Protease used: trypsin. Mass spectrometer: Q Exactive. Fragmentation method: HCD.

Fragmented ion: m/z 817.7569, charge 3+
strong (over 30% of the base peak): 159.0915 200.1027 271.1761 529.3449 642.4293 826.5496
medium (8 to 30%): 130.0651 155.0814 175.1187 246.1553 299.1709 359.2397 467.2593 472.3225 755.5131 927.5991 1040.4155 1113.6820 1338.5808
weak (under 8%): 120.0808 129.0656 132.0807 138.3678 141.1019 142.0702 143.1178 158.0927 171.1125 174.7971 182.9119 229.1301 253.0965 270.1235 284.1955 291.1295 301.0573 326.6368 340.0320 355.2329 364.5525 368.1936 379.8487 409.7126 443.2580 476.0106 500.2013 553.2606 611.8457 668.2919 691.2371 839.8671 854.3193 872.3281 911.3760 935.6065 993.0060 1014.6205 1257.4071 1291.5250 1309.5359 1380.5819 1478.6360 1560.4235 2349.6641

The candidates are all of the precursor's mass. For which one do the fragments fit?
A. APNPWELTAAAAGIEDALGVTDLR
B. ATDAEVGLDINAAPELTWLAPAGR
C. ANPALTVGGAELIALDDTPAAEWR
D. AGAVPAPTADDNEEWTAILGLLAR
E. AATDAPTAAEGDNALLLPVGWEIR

Answer D: AGAVPAPTADDNEEWTAILGLLAR. Matches (b and y ions) = 1 for A, 1 for B, 3 for C, 16 for D and 1 for E.

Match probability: 0.99
What each peak is: y5+ (529.3449); y6+ (642.4293); b3+ (200.1027); y8+ (826.5496); a4+ (271.1761); W immonium (159.0915); y9+ (927.5991); b4+ (299.1709); y7+ (755.5131); b14+ (1338.5808); b6+ (467.2593); y3+ (359.2397); y10+ (1113.6820); y4+ (472.3225); y1+ (175.1187); y2+ (246.1553); y18++ (993.0060); internal AV-CO (143.1178); y2-NH3+ (229.1301); internal ILG (284.1955); b2+ (129.0656); internal PTADD (500.2013); internal AILG (355.2329); internal PAPTAD (553.2606); internal AV (171.1125); y1-NH3+ (158.0927)